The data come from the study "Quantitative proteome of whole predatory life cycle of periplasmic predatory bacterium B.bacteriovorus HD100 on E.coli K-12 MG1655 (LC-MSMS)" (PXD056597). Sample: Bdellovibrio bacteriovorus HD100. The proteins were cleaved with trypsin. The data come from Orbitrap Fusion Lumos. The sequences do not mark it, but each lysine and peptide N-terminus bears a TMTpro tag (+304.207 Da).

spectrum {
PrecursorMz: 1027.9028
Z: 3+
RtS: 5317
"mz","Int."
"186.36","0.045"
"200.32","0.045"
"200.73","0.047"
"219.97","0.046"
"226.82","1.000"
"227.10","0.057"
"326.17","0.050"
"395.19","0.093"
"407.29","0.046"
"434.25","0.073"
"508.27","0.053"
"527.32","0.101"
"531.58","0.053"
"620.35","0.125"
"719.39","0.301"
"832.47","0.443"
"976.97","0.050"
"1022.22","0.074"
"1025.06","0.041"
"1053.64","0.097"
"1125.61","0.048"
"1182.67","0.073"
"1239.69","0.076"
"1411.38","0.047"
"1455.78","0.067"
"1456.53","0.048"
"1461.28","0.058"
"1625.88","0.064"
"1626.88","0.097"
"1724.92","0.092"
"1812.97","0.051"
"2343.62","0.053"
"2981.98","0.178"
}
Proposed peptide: EGLDIPEVSLVGITDADKEGFLR (strong, 90%)
Chemical formula: C125[13C]14H227N29[15N]4O44
Mass error: -0.8 ppm
Share of listed intensity explained: 47%
Bonds covered: 8 of 22
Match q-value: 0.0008
Protein: UvrABC system protein B (uvrB, Q6MKS1)
Position in protein: 566-588
Protein's organism: Bdellovibrio bacteriovorus
Precursor neutral mass: 3080.687 Da
What each peak is: {"y6": 1053.64, "y6++": 527.32, "y8 +AD": 1239.69, "y8++": 620.35, "y10 +TD": 1455.78, "y12 +GI": 1625.88, "y13 +V": 1724.92, "y18++": 1125.61, "b1 +E": 434.25, "b4 +GLD": 719.39, "b5 +I": 832.47, "parent-NH3+++": 1022.22, "internal PE": 227.10, "internal DIP": 326.17, "y12 isotope": 1626.88}